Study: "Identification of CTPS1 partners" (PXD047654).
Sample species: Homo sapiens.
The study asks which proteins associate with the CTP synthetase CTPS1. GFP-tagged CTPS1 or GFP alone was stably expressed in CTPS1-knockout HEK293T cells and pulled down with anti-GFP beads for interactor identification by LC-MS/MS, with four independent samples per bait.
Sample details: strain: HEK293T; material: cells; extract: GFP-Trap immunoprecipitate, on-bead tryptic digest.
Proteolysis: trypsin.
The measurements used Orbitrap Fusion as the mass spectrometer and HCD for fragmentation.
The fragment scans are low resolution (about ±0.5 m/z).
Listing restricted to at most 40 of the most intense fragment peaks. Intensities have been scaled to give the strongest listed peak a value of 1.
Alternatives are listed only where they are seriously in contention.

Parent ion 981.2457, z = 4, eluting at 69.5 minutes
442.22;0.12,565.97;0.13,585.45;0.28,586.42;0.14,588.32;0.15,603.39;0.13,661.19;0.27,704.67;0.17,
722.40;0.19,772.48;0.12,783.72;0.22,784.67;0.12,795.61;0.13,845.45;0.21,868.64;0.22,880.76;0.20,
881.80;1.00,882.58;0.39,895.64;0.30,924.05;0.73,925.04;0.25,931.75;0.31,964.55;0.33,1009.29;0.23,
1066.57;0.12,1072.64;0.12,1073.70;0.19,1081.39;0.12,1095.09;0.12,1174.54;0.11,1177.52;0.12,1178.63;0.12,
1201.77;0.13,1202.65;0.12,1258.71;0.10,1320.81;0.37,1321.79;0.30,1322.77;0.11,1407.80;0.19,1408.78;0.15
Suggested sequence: NRGAGFNQNNGAGSENFGLGVVPVSASPSSVEVHPVLEK
Reliability: highly likely
PTMs: none
Molecular formula: C169H265N51O57
Calculated mass: 3920.9405 Da
Cleavages seen: 13 of 38
Protein's organism: Homo sapiens
Precursor neutral mass: 3920.954 Da
Order taken from the database: N1-F6, N7-Q8, G13-F17, G18-L19, G20-V22, P23-V24, S25-A26, P28-V33, P35-K39
Assigned peaks:
b(11)^2	565.97
y(5)	585.45
y(5)+i	586.42
b(6)	603.39
y(12)^2	661.19
y(13)^2	704.67
y(6)	722.40
y(15)^2	783.72
b(8)	845.45
b(17)^2	868.64
y(17)^2	881.80
y(28)^3	931.75
y(20)^2	1009.29
b(10)	1073.70
b(22)^2	1081.39
b(12)	1201.77
b(12)+i	1202.65
y(12)	1320.81
y(12)+i	1321.79
y(13)	1407.80
y(13)+i	1408.78